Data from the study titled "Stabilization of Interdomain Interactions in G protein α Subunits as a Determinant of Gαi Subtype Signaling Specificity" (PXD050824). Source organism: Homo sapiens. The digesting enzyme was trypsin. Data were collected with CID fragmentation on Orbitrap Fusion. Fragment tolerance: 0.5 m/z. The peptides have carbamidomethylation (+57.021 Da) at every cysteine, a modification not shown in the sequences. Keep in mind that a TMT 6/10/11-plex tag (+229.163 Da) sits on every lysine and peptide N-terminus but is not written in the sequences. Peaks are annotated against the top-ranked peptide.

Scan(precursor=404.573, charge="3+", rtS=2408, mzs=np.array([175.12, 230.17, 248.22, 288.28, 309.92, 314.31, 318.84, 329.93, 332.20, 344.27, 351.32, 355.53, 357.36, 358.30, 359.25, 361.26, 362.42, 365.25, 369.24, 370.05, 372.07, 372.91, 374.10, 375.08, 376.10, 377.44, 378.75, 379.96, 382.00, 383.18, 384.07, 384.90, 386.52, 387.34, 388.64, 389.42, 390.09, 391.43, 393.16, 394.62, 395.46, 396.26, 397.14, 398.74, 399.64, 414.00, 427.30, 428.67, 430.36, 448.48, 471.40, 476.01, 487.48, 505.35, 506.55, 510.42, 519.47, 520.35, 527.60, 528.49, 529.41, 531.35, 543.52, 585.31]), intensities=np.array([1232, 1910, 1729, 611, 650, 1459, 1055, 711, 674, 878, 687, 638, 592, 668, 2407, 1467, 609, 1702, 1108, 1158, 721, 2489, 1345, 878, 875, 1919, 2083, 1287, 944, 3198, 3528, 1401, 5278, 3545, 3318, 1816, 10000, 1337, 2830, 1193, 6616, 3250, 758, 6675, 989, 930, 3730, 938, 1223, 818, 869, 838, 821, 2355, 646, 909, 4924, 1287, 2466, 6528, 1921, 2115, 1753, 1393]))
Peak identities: 175.12 (y1); 358.30 (a1); 359.25 (y3); 365.25 (y7++); 398.74 (prec-H2O+++); 414.00 (y8++); 427.30 (b6++); 430.36 (y4); 476.01 (b7++); 519.47 (b8++); 531.35 (y5)
Proposed sequence: RPPTTAPSR - 0.95
PTMs: only the fixed ones
Formula: C49[13C]4H91N16[15N]O15
Monoisotopic mass: 1210.6985 Da
Backbone bonds with an ion: 7 of 8
Protein: Agrin (AGRN, O00468)
Species: Homo sapiens